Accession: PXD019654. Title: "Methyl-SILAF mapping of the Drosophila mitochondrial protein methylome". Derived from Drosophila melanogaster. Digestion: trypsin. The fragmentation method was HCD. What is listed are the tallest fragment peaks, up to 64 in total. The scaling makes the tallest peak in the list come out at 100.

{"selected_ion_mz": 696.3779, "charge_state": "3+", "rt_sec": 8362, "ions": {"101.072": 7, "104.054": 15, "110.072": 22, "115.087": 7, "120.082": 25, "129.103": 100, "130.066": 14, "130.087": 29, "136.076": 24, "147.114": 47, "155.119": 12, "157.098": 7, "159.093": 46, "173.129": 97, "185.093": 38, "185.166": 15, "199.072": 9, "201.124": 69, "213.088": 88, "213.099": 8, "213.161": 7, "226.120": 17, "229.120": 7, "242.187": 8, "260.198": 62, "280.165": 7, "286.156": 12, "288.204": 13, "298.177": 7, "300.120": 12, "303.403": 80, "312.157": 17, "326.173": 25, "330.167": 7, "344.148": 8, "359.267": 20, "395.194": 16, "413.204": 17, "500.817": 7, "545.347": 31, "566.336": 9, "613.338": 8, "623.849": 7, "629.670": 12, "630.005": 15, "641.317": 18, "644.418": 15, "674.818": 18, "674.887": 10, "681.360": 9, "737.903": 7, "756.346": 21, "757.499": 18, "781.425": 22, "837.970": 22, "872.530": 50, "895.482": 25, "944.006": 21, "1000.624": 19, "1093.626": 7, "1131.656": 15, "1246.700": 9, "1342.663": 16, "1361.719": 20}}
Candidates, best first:
#1 LSPDLSLDDMKDIVWVIK | 0.99
Theoretical neutral mass: 2086.1020 Da; Precursor mass error: +4.7 ppm; Intensity explained: 76%; Cleavages seen: 16 of 17; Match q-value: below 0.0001; Protein match: Dihydroorotate dehydrogenase (quinone), mitochondrial (Dhod, P32748); Measured neutral mass: 2086.112 Da
Peak assignments: 147.114 y1, 260.198 y2, 359.267 y3, 545.347 y4, 644.418 y5, 757.499 y6, 872.530 y7, 1000.624 y8, 500.817 y8(2+), 1131.656 y9, 566.336 y9(2+), 1246.700 y10, 623.849 y10(2+), 1361.719 y11, 681.360 y11(2+), 737.903 y12(2+), 781.425 y13(2+), 837.970 y14(2+), 895.482 y15(2+), 944.006 y16(2+), 629.670 y16(3+), 201.124 b2, 298.177 b3, 413.204 b4, 129.103 y1-H2O, 130.087 y1-NH3, 242.187 y2-H2O, 280.165 b3-H2O, 395.194 b4-H2O, 173.129 a2, 157.098 internal SP-CO, 185.093 internal SP, 185.166 internal IV-CO, 213.088 internal PD, 213.161 internal IV, 229.120 internal DL, 286.156 internal VW, 300.120 internal SPD, 326.173 internal PDL, 344.148 internal LDD, 641.317 internal PDLSLD, 104.054 immonium M, 159.093 immonium W, 630.005 y16(3+) iso1